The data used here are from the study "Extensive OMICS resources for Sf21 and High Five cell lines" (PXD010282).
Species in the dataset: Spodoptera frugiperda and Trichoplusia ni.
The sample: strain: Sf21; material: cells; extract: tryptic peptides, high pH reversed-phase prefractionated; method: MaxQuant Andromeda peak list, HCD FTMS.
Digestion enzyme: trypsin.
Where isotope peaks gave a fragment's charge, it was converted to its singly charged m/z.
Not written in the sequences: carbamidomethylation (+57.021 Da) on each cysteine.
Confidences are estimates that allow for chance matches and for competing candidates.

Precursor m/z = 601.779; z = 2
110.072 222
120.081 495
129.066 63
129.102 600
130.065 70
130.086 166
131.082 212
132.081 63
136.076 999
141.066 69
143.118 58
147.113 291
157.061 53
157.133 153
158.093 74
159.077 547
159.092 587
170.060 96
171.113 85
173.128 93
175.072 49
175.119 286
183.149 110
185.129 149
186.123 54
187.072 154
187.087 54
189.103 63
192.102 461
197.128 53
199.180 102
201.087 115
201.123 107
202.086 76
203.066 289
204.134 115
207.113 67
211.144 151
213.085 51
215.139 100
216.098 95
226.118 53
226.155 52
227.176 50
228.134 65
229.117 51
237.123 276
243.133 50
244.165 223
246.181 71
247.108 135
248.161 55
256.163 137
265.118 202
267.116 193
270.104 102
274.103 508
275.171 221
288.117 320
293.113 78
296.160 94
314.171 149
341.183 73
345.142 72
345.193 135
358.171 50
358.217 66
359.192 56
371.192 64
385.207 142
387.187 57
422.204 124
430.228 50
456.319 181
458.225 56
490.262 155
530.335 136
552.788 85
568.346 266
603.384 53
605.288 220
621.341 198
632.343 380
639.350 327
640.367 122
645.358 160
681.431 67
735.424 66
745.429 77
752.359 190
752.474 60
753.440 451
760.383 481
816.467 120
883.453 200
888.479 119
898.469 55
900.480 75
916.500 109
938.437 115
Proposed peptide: YTWFDSQAGK
Assignment confidence: 0.95
Runners-up: none in contention
Calculated monoisotopic mass: 1201.5404 Da
Precursor neutral mass: 1201.543 Da
Termini: one end was not made by the enzyme
Fragment annotation: 147.113 y1, 204.134 y2, 275.171 y3, 490.262 y5, 605.288 y6, 752.359 y7, 938.437 y8, 265.118 b2, 129.102 y1-18, 130.086 y1-17, 186.123 y2-18, 247.108 b2-18, 237.123 a2, 120.081 imm(F), 136.076 imm(Y), 159.092 imm(W)